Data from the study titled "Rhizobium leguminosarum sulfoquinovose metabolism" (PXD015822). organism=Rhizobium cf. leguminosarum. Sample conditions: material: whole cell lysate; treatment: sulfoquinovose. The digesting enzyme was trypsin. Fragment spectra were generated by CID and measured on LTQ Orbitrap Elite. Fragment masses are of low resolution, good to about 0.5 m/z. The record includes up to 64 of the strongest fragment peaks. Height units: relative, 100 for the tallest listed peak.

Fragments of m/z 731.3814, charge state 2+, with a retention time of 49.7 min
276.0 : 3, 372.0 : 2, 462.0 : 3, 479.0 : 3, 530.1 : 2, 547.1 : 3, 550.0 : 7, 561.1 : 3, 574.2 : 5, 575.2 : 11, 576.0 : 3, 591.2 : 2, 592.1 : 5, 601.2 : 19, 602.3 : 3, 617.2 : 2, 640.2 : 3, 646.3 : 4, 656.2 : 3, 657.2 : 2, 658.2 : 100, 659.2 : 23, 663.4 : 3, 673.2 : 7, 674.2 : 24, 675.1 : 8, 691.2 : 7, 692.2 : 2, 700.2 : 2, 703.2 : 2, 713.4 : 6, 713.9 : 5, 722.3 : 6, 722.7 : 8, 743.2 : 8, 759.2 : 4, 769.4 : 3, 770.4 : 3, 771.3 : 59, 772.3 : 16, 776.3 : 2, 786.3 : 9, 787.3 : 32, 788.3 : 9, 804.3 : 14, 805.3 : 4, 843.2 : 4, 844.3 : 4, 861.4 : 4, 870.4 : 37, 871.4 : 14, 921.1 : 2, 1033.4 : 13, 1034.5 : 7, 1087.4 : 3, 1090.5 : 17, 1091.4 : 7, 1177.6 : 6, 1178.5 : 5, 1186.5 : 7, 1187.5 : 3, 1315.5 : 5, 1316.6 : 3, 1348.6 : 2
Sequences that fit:
  LGNSGYVLGPEVEK: high
Elemental formula: C65H104N16O22
Theoretical neutral mass: 1460.7511 Da
Mass error: -2.0 ppm
Precursor neutral mass: 1460.748 Da
Peaks accounted for: 658.2 y6+ | 771.3 y7+ | 870.4 y8+ | 787.3 b8-NH3+ | 674.2 b7-NH3+ | 659.2 y6+ isotope | 601.2 y5+ | 1090.5 y10+ | 772.3 y7+ isotope | 804.3 b8+ | 871.4 y8+ isotope | 1033.4 y9+ | 575.2 b6-NH3+ | 786.3 b8-H2O+ | 788.3 b8-NH3+ isotope | 675.1 b7-NH3+ isotope | 691.2 b7+ | 1034.5 y9+ isotope | 673.2 b7-H2O+ | 1186.5 b12+ | 1091.4 y10+ isotope | 722.3 precursor-H2O++ | 1177.6 y11+ | 1315.5 b13+ | 1178.5 y11+ isotope | 592.1 b6+ | 574.2 b6-H2O+ | 805.3 b8+ isotope | 844.3 b9-NH3+ | 646.3 y12++ | 861.4 b9+ | 602.3 y5+ isotope | 1316.6 b13+ isotope | 640.2 y6-H2O+ | 1187.5 b12+ isotope | 276.0 y2+ | 576.0 b6-NH3+ isotope | 1087.4 b11+ | 372.0 b4+ | 692.2 b7+ isotope | 776.3 a8+ | 1348.6 y13+